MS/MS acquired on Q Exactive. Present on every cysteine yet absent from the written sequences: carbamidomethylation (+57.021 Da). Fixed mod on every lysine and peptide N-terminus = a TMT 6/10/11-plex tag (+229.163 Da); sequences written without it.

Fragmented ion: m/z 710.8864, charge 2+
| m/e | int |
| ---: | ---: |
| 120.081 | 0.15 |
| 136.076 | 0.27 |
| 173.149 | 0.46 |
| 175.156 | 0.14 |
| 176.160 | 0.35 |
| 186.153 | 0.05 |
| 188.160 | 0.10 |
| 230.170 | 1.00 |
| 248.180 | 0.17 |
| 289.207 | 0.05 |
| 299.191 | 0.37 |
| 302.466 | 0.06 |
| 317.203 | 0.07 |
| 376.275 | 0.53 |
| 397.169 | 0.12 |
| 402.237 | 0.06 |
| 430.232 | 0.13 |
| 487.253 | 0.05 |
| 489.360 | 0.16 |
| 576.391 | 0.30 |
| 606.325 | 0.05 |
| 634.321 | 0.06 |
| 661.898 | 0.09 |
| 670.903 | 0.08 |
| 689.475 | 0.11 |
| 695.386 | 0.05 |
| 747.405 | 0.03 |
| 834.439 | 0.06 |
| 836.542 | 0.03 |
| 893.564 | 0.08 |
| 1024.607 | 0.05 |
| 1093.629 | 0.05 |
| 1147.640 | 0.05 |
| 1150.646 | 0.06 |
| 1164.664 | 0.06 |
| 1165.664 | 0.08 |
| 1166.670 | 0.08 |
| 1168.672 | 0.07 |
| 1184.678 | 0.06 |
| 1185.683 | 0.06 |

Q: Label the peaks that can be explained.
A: 376.275 y1 | 489.360 y2 | 576.391 y3 | 689.475 y4 | 836.542 y5 | 893.564 y6 | 1024.607 y7 | 397.169 b1 | 430.232 b2-H3PO4 | 487.253 b3-H3PO4 | 634.321 b4-H3PO4 | 747.405 b5-H3PO4 | 834.439 b6-H3PO4 | 661.898 precursor-H3PO4 2+ | 120.081 Imm-F | 230.170 intact tag

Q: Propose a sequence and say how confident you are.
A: S[+79.9663]MGFLSIK - 99%

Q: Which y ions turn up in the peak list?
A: y1, y2, y3, y4, y5, y6 and y7.

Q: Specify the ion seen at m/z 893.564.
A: m/z 893.564 is identified as y6, representing the last 6 residues (GFLSIK), charge 1+.

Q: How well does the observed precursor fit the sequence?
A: Taking 710.8874 as the calculated m/z, the error equals -1.4 ppm.

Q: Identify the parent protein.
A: Tyrosine-protein phosphatase non-receptor type 13 (PTPN13, Q12923), residues 240 to 247.